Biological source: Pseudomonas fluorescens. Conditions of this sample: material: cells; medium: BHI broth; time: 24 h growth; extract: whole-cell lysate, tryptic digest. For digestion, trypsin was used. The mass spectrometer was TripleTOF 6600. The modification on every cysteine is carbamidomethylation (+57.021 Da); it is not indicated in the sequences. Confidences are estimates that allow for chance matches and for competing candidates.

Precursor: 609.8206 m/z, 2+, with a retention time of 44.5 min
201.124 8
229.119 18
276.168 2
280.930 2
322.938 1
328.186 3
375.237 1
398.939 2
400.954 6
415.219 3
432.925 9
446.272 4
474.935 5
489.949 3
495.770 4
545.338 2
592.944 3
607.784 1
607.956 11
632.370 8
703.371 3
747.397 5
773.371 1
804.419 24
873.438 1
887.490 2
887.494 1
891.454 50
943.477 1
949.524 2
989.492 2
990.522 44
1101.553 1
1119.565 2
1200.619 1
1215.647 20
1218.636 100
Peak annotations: 276.168 -> y2; 375.237 -> y3; 446.272 -> y4; 545.338 -> y5; 632.370 -> y6; 747.397 -> y7; 804.419 -> y8; 891.454 -> y9; 990.522 -> y10; 495.770 -> y10++; 1119.565 -> y11; 229.119 -> b2; 328.186 -> b3; 415.219 -> b4; 773.371 -> b8; 943.477 -> b10; 873.438 -> y9-H2O; 1101.553 -> y11-H2O; 201.124 -> a2; 1218.636 -> prec
Call: VEVSGDSVAVTR
Confidence in the match: high
Not ruled out: none in contention
Modifications: none | Chemical formula: C50H87N15O20 | Calculated mass: 1217.6252 Da | Precursor mass error: +1.2 ppm | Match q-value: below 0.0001 | Order not fixed by the main ion series: T11-R12